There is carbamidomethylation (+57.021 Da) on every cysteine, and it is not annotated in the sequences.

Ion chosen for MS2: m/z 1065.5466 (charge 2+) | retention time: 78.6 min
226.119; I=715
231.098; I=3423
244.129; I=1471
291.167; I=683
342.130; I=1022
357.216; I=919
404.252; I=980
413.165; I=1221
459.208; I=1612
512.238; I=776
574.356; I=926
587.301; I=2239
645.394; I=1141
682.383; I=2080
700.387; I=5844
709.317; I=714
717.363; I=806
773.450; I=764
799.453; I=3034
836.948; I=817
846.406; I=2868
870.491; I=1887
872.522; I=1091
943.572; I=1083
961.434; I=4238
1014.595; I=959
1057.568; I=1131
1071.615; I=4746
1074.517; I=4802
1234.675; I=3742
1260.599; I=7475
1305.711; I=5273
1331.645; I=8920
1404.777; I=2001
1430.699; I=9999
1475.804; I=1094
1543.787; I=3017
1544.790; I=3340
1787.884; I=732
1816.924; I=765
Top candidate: TEIDKIVAWLDENQQATR, probability 0.99
PTMs: none
Precursor error: +1.6 ppm
Bond coverage: 10 of 17
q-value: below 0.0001
Protein match: Heat shock protein 70 (SMACR_08900, A0A8S8ZGZ7)
Residues: 571-588
Measured neutral mass: 2129.079 Da
Peaks accounted for: 717.36: y6; 846.41: y7; 961.43: y8; 1074.52: y9; 1260.60: y10; 1430.70: y12; 1543.79: y13; 231.10: b2; 459.21: b4; 587.30: b5; 700.39: b6; 799.45: b7; 870.49: b8; 682.38: b6-H2O; 244.13: internal-DK; 1544.79: y13 isotope
Likely co-fragmented peptide: SINPDEAVAYGAAVQAGILSGK, charge 2, m/z 1066.05; its peaks: 291.17: y3; 404.25: y4; 574.36: y6; 645.39: y7; 773.45: y8; 872.52: y9; 1014.60: y11; 1071.62: y12; 1234.68: y13; 1305.71: y14; 1404.78: y15

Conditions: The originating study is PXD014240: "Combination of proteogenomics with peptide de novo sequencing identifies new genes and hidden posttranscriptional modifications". The specimen is from Sordaria macrospora. Conditions of this sample: strain: R19027 (wild type); genotype: wild type; genome: PRJNA391581; material: mycelium; time: 7 days; medium: BMM liquid medium; method: trypsin digestion, pH 8. The enzyme used for digestion was trypsin.